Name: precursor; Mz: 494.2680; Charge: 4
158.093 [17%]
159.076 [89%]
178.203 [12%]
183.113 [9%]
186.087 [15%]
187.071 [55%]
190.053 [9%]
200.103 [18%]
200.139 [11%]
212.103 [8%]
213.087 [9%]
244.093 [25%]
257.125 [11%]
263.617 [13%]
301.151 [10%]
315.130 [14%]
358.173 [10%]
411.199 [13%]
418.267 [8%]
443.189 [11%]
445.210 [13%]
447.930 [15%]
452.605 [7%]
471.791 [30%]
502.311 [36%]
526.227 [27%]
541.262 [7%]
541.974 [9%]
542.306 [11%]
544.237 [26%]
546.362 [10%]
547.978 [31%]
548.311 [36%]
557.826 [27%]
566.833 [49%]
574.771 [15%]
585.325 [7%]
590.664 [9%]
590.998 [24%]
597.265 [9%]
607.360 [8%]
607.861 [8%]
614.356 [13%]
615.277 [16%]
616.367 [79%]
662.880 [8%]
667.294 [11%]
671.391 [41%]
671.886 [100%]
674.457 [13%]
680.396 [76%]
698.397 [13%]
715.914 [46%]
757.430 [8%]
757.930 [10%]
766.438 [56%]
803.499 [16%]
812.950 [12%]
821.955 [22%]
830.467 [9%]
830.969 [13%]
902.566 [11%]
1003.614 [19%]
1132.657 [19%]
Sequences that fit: {"DAGAQTAQVETVEKKASIK": "99%"}
Mods: none
Elemental formula: C83H144N24O31
Monoisotopic mass: 1973.0429 Da
Cleavages seen: 14 of 18
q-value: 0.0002
Protein: Phosphoglycerate kinase (LOC112281452, A9TC11)
Precursor neutral mass: 1973.043 Da
Peak identities:
159.076 a2
187.071 b2
200.103 int. AQ
200.139 int. KA
244.093 b3
257.125 int. GAQ
301.151 int. AQT
315.130 b4
358.173 int. GAQT
418.267 y4
443.189 b5
502.311 y9++
526.227 b6-H2O
544.237 b6
546.362 y5
557.826 y10-H2O++
566.833 y10++
597.265 b7-H2O
607.360 y11-H2O++
607.861 y11-H2O++ isotope
615.277 b7
616.367 y11++
671.391 y12-H2O++
671.886 y12-NH3++
674.457 y6
680.396 y12++
715.914 y13++
757.430 y14-H2O++
757.930 y14-NH3++
766.438 y14++
803.499 y7
821.955 y15-NH3++
830.467 y15++
830.969 y15++ isotope
902.566 y8
1003.614 y9
1132.657 y10

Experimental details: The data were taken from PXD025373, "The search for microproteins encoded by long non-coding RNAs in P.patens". In terms of species, the sample is from Physcomitrium patens. Peptidomic mass spectrometry of the moss Physcomitrella patens was used to validate translation of small open reading frames predicted in long non-coding RNAs. Experimental condition: material: gametophore; extract: endogenous peptides. Prep note: protease digestion skipped. Fragmentation: HCD; instrument: Q Exactive HF.